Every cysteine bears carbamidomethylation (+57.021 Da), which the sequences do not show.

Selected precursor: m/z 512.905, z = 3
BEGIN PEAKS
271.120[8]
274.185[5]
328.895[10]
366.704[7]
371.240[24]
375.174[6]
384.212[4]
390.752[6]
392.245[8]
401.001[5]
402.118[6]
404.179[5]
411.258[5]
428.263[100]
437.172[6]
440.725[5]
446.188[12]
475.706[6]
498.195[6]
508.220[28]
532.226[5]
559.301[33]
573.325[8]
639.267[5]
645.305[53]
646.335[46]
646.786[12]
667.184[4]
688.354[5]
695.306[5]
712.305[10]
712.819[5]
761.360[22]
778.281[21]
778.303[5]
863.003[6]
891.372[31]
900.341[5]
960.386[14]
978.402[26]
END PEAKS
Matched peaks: y2 at 274.185 | y3 at 371.240 | b3-NH3 at 384.212 | y4 at 428.263 | b7++ at 446.188 | y5 at 559.301 | b5 at 645.305 | y6 at 646.335 | y11++ at 646.786 | y12++ at 712.305 | y7 at 761.360 | b7 at 891.372 | b8-H2O at 960.386 | b8 at 978.402
Peptide candidates:
- IMREDMDSMGPVR (prob. 99%)
Modified residues: none | Calculated mass: 1535.6895 Da | Cleavages seen: 9 of 12 | Taxon: Caulobacter vibrioides | Measured neutral mass: 1535.693 Da

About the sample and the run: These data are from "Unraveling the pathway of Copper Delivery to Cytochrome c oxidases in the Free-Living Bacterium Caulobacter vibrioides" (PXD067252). Species of origin: Caulobacter vibrioides NA1000. Enzyme: trypsin. Measured on timsTOF Pro.